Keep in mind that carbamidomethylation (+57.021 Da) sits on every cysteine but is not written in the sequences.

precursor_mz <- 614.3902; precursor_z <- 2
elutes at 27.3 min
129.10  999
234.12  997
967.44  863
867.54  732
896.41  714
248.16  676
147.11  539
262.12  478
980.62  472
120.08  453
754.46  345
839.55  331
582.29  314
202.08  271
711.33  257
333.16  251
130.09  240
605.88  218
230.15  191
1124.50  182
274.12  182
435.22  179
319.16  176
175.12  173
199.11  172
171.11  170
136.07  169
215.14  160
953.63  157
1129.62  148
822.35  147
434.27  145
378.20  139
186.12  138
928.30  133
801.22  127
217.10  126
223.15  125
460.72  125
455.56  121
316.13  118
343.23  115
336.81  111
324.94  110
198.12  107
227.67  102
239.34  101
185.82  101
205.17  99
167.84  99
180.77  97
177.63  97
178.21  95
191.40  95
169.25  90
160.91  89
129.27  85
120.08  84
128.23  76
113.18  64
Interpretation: KRAEVLGIITK - 0.90
Chemical formula: C55H102N16O15
Precursor error: -4.2 ppm
Bonds covered: 4 of 10
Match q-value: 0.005
Protein: UDP-N-acetylmuramate--L-alanine ligase (murC, A5FIY4)
Residues: 99-109
Species: Flavobacterium johnsoniae
Order not shown by the fragments: K1-G7
Peak labels: 129.10 -> y(1)-H2O | 130.09 -> y(1)-NH3 | 147.11 -> y(1) | 230.15 -> y(2)-H2O | 248.16 -> y(2) | 343.23 -> y(3)-H2O | 434.27 -> b(8)²⁺ | 605.88 -> precursor-NH3²⁺ | 754.46 -> b(7) | 839.55 -> a(8) | 867.54 -> b(8) | 980.62 -> b(9)

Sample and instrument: This one is from Flavobacterium johnsoniae UW101. Sample conditions: strain: UW101; extract: SDS-PAGE gel bands, trypsin digest. Peptides were generated by digestion with trypsin. Instrument = Orbitrap Fusion Lumos.